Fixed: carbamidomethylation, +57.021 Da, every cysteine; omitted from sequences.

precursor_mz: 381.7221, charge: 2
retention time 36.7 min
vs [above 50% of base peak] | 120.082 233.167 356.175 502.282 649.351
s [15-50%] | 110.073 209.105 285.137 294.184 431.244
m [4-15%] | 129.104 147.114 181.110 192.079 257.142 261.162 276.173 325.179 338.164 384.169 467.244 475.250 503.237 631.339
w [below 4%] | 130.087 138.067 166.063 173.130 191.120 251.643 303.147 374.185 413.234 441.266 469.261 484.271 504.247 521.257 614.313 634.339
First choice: LFAHFK (confidence 99%)
Explained intensity: 89% | Source protein: TBC1 domain family member 14 (TBC1D14, Q9P2M4) | Protein positions: 568-573 | Taxon: Homo sapiens | Measured neutral mass: 761.430 Da | Residues the ladder does not order: none
Annotation: imm(H) = 110.073, imm(F) = 120.082, y1-H2O = 129.104, y1-NH3 = 130.087, y1 = 147.114, AH-CO internal = 181.110, AH internal = 209.105, a2 = 233.167, y4 2+ = 251.643, HF-CO internal = 257.142, b2 = 261.162, y2-H2O = 276.173, HF internal = 285.137, y2 = 294.184, y5 2+ = 325.179, FAH internal = 356.175, y3-H2O = 413.234, y3 = 431.244, a4 = 441.266, b4 = 469.261, y4-H2O = 484.271, y4 = 502.282, y5 = 649.351

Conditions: Source species: Homo sapiens. Proteins were subjected to digestion with trypsin. Note that fragmentation was by HCD.